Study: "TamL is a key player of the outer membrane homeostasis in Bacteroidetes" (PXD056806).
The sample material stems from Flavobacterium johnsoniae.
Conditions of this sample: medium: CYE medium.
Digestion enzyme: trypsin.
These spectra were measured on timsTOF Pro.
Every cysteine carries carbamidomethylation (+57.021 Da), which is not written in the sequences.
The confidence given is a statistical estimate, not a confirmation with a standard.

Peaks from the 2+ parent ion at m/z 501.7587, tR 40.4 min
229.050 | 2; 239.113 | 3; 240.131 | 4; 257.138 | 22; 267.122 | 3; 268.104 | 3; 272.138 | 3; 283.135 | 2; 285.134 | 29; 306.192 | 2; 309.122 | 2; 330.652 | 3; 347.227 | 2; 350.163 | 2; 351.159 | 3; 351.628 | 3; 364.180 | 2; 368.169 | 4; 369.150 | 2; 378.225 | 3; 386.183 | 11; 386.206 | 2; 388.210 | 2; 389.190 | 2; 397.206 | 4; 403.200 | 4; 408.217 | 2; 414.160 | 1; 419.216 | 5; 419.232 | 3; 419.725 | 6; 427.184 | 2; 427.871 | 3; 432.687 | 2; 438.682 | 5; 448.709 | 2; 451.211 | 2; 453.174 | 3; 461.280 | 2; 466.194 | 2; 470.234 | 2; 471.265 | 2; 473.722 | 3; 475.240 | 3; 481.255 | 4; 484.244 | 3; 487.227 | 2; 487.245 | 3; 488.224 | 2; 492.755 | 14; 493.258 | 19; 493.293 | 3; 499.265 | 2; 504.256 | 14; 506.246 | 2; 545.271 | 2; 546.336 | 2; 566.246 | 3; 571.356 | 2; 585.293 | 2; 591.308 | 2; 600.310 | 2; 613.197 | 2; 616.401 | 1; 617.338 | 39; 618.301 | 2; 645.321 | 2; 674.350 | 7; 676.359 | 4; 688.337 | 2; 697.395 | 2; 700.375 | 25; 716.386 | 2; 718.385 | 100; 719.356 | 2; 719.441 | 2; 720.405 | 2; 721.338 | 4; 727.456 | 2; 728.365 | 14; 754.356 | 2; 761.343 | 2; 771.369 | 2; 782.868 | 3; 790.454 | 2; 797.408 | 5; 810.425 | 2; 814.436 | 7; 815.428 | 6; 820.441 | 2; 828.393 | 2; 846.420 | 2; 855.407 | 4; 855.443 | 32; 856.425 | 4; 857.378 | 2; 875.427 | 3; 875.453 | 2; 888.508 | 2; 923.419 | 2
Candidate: FHTITNGGR
Match confidence: 0.99
Modifications: none; Chemical formula: C43H67N15O13; Calculated mass: 1001.5043 Da; Explained intensity: 58%; Bond coverage: 7 of 8; Measured neutral mass: 1001.503 Da; Specificity: one end was not made by the enzyme
Fragment matches: 403.200 y4, 504.256 y5 +T, 617.338 y6 +I, 718.385 y7 +T, 855.443 y8 +H, 285.134 b2 +FH, 386.183 b3 +T, 499.265 b4 +I, 600.310 b5 +T, 771.369 b7 +NG, 828.393 b8 +G, 272.138 y3-NH3, 487.227 y5-NH3, 700.375 y7-H2O, 419.216 y8-H2O^2+, 267.122 b2-H2O, 368.169 b3-H2O, 481.255 b4-H2O, 754.356 b7-NH3, 257.138 a2, 492.755 prec-H2O^2+, 239.113 internal HT